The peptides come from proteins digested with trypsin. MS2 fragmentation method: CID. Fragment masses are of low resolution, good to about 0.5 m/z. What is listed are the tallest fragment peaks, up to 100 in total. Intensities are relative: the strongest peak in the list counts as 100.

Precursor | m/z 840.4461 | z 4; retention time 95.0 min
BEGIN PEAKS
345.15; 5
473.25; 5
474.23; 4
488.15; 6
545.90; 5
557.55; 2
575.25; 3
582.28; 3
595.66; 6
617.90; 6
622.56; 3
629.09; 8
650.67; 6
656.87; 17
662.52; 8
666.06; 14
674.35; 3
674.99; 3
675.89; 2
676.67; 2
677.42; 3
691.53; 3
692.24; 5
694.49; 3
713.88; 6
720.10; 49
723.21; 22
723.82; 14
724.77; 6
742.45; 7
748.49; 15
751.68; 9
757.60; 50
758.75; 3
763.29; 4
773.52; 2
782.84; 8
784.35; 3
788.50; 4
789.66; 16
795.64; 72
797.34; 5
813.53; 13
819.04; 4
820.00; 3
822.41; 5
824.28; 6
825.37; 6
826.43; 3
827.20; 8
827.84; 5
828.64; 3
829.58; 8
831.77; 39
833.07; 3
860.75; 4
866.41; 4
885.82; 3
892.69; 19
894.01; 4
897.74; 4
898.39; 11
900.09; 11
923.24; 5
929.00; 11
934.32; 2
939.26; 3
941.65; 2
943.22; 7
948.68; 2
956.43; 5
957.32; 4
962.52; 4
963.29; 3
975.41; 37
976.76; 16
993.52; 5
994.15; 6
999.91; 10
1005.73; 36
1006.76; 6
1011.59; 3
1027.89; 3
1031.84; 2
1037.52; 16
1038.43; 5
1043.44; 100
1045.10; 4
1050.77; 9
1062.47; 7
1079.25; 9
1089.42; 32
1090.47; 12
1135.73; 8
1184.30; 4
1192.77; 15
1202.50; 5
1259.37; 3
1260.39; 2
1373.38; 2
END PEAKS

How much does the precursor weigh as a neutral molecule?
Taking the proton mass 1.00728 off the m/z and then multiplying by 4 gives 3357.755 Da.

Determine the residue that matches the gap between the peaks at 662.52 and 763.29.
Between the peaks lies a gap of 100.77, matching threonine (T), for which the residue mass is 101.05.

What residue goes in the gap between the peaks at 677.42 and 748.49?
A difference of 71.07 is observed; it matches alanine (A), residue mass 71.04.

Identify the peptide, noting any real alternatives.
[TMT6plex]-HRPGAQEVLIDPGALTTNGINPDTSTEIGR 99%

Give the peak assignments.
- y3, 345.15
- y5, 575.25
- b16+++, 629.09
- y6, 662.52
- b10++, 666.06
- b4, 677.42
- b19+++, 720.10
- b11++, 723.21
- b5, 748.49
- b20+++, 757.60
- y7, 763.29
- y15++, 788.50
- b21+++, 795.64
- b15++, 892.69
- b24+++ or y18-H2O++, 900.09
- b25+++, 929.00
- y9, 975.41
- b7 or b27+++, 1005.73
- b28+++, 1043.44
- b18++, 1050.77
- b19++, 1079.25
- y10, 1089.42
- y10 isotope, 1090.47
- b20++, 1135.73
- b21++, 1192.77
- y11, 1202.50

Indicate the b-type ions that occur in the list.
b4, b5, b10, b11, b15, b16, b18, b19, b20, b21, b25 and b28.

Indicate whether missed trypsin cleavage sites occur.
No missed cleavages.

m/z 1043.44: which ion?
At m/z 1043.44 the ion is b28+++, which denotes the first 28 residues (HRPGAQEVLIDPGALTTNGINPDTSTEI), charge 3+.

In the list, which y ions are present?
y3, y5, y6, y7, y9, y10, y11 and y15.